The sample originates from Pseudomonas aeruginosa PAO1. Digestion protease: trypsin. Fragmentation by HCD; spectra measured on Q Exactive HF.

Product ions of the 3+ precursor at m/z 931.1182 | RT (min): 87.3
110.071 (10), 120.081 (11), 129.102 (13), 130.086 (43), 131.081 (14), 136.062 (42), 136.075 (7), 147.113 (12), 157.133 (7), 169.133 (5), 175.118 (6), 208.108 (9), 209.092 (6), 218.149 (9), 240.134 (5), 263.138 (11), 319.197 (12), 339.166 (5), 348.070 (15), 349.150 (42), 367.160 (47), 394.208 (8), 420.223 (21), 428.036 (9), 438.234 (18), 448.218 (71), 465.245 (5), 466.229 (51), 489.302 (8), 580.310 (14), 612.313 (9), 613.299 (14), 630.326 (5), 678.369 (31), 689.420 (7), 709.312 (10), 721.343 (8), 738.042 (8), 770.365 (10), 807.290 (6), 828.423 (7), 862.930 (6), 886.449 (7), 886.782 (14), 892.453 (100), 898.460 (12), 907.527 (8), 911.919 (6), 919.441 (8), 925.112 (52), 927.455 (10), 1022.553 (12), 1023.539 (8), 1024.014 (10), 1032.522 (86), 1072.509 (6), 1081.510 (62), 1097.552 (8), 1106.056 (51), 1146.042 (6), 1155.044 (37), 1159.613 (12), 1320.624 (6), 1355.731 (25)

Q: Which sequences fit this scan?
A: QPGTVFPLES[Phospho]NGEPVHDFASLGLTAK [0.99]

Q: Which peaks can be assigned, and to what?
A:
- 110.07: imm(H)
- 120.08: imm(F)
- 129.10: y1-H2O
- 130.09: y1-NH3
- 147.11: y1
- 208.11: b2-H2O
- 209.09: b2-NH3
- 218.15: y2
- 319.20: y3
- 367.16: b4-NH3
- 465.25: b5-H2O
- 466.23: b5-NH3
- 489.30: y5
- 580.31: y11(2+)
- 612.31: b6-H2O
- 613.30: b6-NH3
- 630.33: b6
- 678.37: y13(2+)
- 689.42: y7
- 828.42: y16(2+)
- 862.93: y17-H3PO4(2+)
- 898.46: parent-H3PO4(3+)
- 907.53: y9
- 911.92: y17(2+)
- 925.11: parent-H2O(3+)
- 927.46: y18-H3PO4(2+)
- 1022.55: y10
- 1032.52: y20-H3PO4(2+)
- 1072.51: y20-H2O(2+)
- 1081.51: y20(2+)
- 1106.06: y21-H3PO4(2+)
- 1146.04: y21-H2O(2+)
- 1155.04: y21(2+)
- 1159.61: y11
- 1355.73: y13

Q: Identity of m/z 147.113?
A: That peak, m/z 147.113, is y1: the last residue (K), charge 1+.

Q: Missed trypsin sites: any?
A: No missed sites.